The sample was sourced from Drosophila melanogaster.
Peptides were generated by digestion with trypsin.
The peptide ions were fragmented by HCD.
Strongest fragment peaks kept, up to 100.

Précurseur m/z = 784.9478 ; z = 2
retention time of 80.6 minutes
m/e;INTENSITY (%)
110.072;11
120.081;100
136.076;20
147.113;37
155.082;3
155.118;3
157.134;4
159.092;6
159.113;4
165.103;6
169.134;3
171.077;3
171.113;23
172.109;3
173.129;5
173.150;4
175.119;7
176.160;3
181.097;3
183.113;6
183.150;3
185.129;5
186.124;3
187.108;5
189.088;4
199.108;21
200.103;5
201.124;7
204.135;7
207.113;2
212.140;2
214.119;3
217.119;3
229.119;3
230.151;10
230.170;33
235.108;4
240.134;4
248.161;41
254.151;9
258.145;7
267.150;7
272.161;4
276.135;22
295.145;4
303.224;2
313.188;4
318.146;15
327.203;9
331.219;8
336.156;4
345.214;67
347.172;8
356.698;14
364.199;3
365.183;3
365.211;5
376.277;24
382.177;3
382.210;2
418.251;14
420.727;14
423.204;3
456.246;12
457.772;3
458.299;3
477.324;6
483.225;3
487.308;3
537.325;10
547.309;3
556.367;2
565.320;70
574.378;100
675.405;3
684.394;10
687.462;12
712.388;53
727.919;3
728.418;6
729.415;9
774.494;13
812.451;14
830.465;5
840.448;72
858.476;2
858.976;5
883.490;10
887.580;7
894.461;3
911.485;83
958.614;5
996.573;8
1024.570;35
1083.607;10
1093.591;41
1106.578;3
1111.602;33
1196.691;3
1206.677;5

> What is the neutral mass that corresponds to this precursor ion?
1567.881 Da = 2 × (m/z − 1.00728).

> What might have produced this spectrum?
TSFFQALSIPTK(tmt)
Reliability: 99%

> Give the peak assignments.
F immonium at 120.081; b2-H2O at 171.077; b2 at 189.088; cleaved tag at 230.170; internal ALS-H2O at 254.151; internal ALS at 272.161; internal QAL at 313.188; b3-H2O at 318.146; b3 at 336.156; internal FQA at 347.172; y1 at 376.277; internal SFF at 382.177; internal FFQ at 423.204; y2 at 477.324; b4 at 483.225; y3-H2O at 556.367; y3 at 574.378; y4 at 687.462; y5 at 774.494; y6 at 887.580; y7 at 958.614

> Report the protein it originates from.
Large ribosomal subunit protein uL10 (RpLP0, P19889), residues 135 to 146.

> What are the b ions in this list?
b2, b3 and b4.

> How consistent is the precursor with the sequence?
Calculation gives m/z 784.9479, hence an error of -0.2 ppm.